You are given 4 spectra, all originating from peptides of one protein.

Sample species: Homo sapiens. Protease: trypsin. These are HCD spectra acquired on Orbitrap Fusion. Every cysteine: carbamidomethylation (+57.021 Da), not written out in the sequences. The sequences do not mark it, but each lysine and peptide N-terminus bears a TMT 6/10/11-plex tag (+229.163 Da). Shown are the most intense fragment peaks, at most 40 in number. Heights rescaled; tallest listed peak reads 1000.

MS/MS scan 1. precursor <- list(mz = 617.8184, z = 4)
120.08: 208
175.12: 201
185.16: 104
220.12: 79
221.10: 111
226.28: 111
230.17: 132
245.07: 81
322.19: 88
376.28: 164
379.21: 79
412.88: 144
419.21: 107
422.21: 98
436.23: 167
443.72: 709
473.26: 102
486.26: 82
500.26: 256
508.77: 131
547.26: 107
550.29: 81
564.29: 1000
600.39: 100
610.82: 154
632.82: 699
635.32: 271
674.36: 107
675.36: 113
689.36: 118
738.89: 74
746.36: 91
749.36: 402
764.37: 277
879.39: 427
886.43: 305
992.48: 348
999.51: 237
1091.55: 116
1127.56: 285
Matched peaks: 175.12 y1, 322.19 y2, 436.23 y3, 564.29 y4, 635.32 y5, 764.37 y6, 879.39 y7, 992.48 y8, 1091.55 y9, 473.26 b2, 749.36 b4, 886.43 b5, 443.72 b5(2+), 999.51 b6, 500.26 b6(2+), 1127.56 b7, 632.82 b8(2+), 422.21 b8(3+), 689.36 b9(2+), 738.89 b10(2+), 419.21 y3-NH3, 547.26 y4-NH3, 746.36 y6-H2O, 245.07 int DE, 379.21 int HIQ, 120.08 F immonium, 230.17 whole tag
Putative peptide: ENFEHIQHIVIDEAQNFR
Posterior probability: 0.99

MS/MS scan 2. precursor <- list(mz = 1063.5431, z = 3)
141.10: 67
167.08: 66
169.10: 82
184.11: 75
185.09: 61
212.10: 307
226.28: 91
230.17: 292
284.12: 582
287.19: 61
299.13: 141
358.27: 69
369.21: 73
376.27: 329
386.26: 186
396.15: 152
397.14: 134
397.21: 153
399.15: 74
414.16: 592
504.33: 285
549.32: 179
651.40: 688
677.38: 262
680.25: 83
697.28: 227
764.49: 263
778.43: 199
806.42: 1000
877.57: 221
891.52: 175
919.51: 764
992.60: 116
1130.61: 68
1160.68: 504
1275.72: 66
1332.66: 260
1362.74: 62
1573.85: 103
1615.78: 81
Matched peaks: 376.27 y1, 504.33 y2, 651.40 y3, 764.49 y4, 877.57 y5, 992.60 y6, 1160.68 y8, 1275.72 y9, 1362.74 y10, 1573.85 y12, 287.19 b1, 386.26 b2, 549.32 b3, 677.38 b4, 806.42 b5, 919.51 b6, 1130.61 b8, 1332.66 b10, 1615.78 b13, 358.27 a2, 778.43 a5, 891.52 a6, 141.10 int PA-CO, 169.10 int PA, 184.11 int PN-CO, 212.10 int PN, 284.12 int DPA, 299.13 int PNS, 397.21 int PADL, 399.15 int DPAD, 414.16 int PNSD, 230.17 whole tag
Putative peptide: GVYQELPNSDPADPNSDPADLIFQK
Posterior probability: 0.99

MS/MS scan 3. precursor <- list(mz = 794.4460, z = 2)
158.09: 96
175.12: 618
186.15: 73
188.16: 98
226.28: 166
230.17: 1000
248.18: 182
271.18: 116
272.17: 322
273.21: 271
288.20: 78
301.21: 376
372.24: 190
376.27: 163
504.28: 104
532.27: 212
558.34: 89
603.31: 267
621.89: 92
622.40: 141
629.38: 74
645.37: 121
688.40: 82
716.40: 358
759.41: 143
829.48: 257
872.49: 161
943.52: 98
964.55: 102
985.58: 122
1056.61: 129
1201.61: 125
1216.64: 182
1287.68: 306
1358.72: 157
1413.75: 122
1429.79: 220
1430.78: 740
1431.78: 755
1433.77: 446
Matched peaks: 175.12 y1, 288.20 y2, 558.34 y6, 645.37 y7, 759.41 y8, 872.49 y9, 985.58 y10, 1056.61 y11, 1216.64 y12, 1287.68 y13, 301.21 b1, 372.24 b2, 532.27 b3, 603.31 b4, 716.40 b5, 829.48 b6, 943.52 b7, 1201.61 b11, 158.09 y1-NH3, 271.18 y2-NH3, 273.21 a1, 504.28 a3, 688.40 a5, 230.17 whole tag
Putative peptide: AACALLNSGGGVIR
Posterior probability: 0.99

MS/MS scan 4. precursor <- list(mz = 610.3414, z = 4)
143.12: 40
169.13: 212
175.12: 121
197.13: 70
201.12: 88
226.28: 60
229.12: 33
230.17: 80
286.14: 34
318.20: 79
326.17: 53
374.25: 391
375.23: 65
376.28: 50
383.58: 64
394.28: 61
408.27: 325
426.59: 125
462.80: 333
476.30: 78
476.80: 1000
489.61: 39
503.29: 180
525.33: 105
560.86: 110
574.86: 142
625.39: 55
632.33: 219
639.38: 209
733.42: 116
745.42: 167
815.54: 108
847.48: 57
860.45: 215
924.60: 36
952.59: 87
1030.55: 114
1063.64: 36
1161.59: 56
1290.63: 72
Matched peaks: 175.12 y1, 375.23 y3, 503.29 y4, 632.33 y5, 745.42 y6, 860.45 y7, 1030.55 y9, 1161.59 y10, 1290.63 y11, 815.54 b3, 408.27 b3(2+), 952.59 b4, 476.80 b4(2+), 318.20 b4(3+), 525.33 b5(2+), 574.86 b6(2+), 383.58 b6(3+), 639.38 b7(2+), 426.59 b7(3+), 733.42 b9(2+), 847.48 b11(2+), 924.60 a4, 169.13 int PV-CO, 197.13 int PV, 201.12 int SL, 229.12 int VE, 286.14 int GLD, 326.17 int PVE, 230.17 whole tag
Putative peptide: KVEHPVEMGLDLEQSLR
Posterior probability: 0.99

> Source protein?
Schlafen family member 11 (SLFN11, Q7Z7L1).

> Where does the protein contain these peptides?
AACALLNSGGGVIR (49-62), KVEHPVEMGLDLEQSLR (66-82), GVYQELPNSDPADPNSDPADLIFQK (172-196), ENFEHIQHIVIDEAQNFR (657-674).

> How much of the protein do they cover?
Of 901 residues, they cover 74 (8%).